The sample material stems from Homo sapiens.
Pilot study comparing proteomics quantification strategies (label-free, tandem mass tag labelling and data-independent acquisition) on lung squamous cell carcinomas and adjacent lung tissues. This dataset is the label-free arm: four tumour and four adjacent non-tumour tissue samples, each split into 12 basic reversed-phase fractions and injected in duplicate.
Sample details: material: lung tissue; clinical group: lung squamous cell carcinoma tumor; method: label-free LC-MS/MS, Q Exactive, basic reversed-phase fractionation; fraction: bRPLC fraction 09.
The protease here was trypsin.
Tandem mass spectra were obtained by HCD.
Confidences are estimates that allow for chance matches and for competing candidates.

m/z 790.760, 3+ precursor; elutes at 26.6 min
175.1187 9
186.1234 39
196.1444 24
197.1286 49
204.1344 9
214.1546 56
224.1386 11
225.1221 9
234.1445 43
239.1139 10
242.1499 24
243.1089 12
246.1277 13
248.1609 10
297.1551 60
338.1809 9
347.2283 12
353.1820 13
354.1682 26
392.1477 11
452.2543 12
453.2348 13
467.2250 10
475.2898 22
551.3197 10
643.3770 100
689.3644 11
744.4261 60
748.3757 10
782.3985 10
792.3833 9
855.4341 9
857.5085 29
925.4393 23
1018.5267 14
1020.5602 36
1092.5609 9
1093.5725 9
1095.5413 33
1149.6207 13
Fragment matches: 234.1445: y2; 347.2283: y3; 475.2898: y4; 643.3770: y6; 744.4261: y7; 857.5085: y8; 1149.6207: y10; 242.1499: b2; 1092.5609: b10; 224.1386: b2-H2O; 225.1221: b2-NH3; 353.1820: b3-H2O; 354.1682: b3-NH3; 452.2543: b4-H2O; 453.2348: b4-NH3; 551.3197: b5-H2O; 689.3644: b6-NH3; 1018.5267: b9-NH3; 748.3757: b13-NH3++; 855.4341: b15-NH3++; 214.1546: a2; 186.1234: GK internal; 239.1139: HT internal; 297.1551: PAQ internal; 338.1809: VHT internal; 467.2250: HTLD internal; 1093.5725: b10 isotope
Top candidate: QLEVVHTLDGKEYITPAQISK via the M+1 peak
Confidence: strong
Molecular formula: C106H173N27O34; Matched intensity: 72%; Protein match: E3 UFM1-protein ligase 1 (UFL1, O94874); Species: Homo sapiens; Order not shown by the fragments: Q1-L2, E3-G10, E12-Y13, P16-A17, S20-K21